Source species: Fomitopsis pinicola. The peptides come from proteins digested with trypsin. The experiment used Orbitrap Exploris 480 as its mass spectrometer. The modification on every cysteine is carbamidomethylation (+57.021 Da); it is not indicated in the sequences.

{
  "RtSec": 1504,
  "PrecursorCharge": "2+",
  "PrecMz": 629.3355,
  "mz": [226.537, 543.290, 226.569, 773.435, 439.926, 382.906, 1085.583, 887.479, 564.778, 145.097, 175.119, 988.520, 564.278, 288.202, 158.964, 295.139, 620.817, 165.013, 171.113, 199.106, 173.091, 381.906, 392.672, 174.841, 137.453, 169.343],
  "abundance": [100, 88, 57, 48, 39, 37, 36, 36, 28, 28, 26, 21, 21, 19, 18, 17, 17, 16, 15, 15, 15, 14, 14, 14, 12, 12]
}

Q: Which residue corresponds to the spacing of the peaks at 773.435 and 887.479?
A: Gap: 114.044 | Match: asparagine (N) | Residue mass: 114.043

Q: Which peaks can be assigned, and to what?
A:
175.119 → y1
288.202 → y2
773.435 → y6
887.479 → y7
988.520 → y8
1085.583 → y9
543.290 → y9++
173.091 → b2
564.278 → b6-H2O
145.097 → a2
620.817 → p-NH3++
171.113 → internal PT-CO
199.106 → internal PT

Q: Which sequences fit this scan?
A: TAPTNPMKELR
Estimated probability: 99%
Other contenders: -

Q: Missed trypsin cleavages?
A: The enzyme failed to cut after K8, giving a count of 1.

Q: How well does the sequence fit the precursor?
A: The mass error is +1.4 ppm, as the calculated m/z is 629.3346.

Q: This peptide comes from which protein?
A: 60S ribosomal protein L11 (DAEQUDRAFT_729188, A0A165NT08, Daedalea quercina), residues 6 to 16 (not unique: other genes encoding it, 1).